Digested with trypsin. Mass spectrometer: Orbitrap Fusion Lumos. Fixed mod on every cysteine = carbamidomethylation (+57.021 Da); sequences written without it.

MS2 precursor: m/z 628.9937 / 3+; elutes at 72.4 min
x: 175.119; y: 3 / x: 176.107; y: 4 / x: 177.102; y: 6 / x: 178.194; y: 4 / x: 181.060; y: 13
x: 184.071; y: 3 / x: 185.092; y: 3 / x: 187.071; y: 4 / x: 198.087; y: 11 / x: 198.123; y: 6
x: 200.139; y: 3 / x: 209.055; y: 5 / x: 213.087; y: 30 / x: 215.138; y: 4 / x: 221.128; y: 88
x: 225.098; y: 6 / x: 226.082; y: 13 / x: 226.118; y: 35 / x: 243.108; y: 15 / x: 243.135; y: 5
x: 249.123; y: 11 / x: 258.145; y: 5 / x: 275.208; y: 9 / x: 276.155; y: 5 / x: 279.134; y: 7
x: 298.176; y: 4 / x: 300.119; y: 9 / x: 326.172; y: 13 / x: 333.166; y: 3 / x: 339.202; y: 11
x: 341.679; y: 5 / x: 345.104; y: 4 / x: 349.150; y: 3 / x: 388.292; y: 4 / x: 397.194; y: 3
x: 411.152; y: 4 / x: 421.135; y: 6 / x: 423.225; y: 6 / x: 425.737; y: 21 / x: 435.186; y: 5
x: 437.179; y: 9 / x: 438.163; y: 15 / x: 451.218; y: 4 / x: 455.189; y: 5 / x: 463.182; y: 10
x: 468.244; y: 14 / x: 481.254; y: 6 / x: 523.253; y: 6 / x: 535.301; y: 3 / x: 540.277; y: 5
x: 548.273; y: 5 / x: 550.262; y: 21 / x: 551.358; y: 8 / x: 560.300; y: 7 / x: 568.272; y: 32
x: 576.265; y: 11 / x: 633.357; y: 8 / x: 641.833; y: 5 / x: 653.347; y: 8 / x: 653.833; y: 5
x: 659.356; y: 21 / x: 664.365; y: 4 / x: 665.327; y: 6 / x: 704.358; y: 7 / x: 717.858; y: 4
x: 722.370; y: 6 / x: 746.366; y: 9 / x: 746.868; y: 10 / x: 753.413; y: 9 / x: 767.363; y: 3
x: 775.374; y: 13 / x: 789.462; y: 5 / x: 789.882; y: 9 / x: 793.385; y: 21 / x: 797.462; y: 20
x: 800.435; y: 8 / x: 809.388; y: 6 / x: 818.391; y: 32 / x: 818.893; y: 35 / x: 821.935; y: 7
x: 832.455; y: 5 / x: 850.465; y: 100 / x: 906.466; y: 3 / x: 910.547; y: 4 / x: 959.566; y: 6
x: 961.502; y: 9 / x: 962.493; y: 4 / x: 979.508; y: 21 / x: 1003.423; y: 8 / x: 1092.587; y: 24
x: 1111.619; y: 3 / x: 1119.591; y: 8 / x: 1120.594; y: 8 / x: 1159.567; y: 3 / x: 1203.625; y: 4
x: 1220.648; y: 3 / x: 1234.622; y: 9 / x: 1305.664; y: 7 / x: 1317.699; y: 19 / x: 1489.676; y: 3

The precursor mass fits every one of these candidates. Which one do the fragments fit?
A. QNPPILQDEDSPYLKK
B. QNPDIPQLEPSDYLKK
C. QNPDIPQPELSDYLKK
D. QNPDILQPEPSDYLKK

B - QNPDIPQLEPSDYLKK.

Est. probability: 99%
Peak annotations: 185.09 [internal PS], 198.12 [internal PQ-CO], 213.09 [internal PD], 215.14 [internal LE-CO], 225.10 [b2-H2O], 226.08 [b2-NH3], 226.12 [internal PQ], 243.11 [b2], 243.14 [internal LE], 275.21 [y2], 300.12 [internal PSD], 326.17 [internal PDI], 339.20 [internal IPQ], 388.29 [y3], 425.74 [y7²⁺], 437.18 [b4-H2O], 438.16 [b4-NH3], 455.19 [b4], 463.18 [internal PSDY], 468.24 [internal PQLE], 481.25 [y8-H2O²⁺], 540.28 [a5], 550.26 [b5-H2O], 551.36 [y4], 568.27 [b5], 576.27 [internal PSDYL], 659.36 [y11²⁺], 664.37 [internal PDIPQL], 665.33 [b6], 704.36 [internal PSDYLK], 753.41 [y6], 775.37 [b7-H2O], 793.39 [b7], 821.94 [y14²⁺], 832.46 [y7-H2O], 850.47 [y7], 906.47 [b8], 961.50 [y8-H2O], 979.51 [y8], 1092.59 [y9], 1203.63 [y10-NH3], 1220.65 [y10], 1317.70 [y11]
Likely interfering peptide: TFGSGEADCGLRPLFEK (3+), giving 249.12 [b2], 276.16 [y2], 423.23 [y3], 633.36 [y5], 789.46 [y6], 959.57 [y8], 1119.59 [y9], 1234.62 [y10], 1305.66 [y11]